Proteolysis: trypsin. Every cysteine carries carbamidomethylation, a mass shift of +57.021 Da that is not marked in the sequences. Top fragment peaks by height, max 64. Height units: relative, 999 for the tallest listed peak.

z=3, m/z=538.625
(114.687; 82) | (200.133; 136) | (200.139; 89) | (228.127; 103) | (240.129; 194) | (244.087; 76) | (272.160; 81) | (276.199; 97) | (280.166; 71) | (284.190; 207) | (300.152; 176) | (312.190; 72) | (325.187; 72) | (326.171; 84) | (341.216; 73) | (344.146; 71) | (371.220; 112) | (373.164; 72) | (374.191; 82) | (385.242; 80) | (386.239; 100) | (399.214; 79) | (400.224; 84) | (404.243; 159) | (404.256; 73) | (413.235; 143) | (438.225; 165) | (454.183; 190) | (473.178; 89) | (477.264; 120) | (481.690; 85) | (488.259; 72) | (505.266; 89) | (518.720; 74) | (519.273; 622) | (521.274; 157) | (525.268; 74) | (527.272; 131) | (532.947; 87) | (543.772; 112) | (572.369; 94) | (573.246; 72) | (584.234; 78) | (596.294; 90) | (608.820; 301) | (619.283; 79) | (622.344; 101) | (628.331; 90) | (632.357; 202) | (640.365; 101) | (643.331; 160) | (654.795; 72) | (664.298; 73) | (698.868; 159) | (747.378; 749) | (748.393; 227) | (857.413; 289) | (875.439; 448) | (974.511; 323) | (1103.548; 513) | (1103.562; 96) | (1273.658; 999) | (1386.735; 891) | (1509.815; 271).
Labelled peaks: y3 at 404.256, y4 at 519.273, y5 at 632.357, y6 at 747.378, y6^2 at 374.191, y7 at 875.439, y7^2 at 438.225, y8 at 974.511, y9 at 1103.562, y10^2 at 608.820, y11 at 1273.658, y12 at 1386.735, b3 at 341.216, b6 at 640.365, y3-H2O at 386.239, y9-NH3^2 at 543.772, y11-H2O^2 at 628.331, b6-H2O at 622.344, a2 at 200.139, parent-NH3^3 at 532.947, GLE internal at 300.152, DLD internal at 344.146, LGLE internal at 413.235
Peptide call: NLLGLEVQDLDEKK
Reliability: firm, 99%
PTMs: none | Formula: C70H120N18O25 | Calculated monoisotopic mass: 1612.8672 Da | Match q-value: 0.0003 | Observed mass: 1612.853 Da | Order taken from the database: N1-L2, E12-K14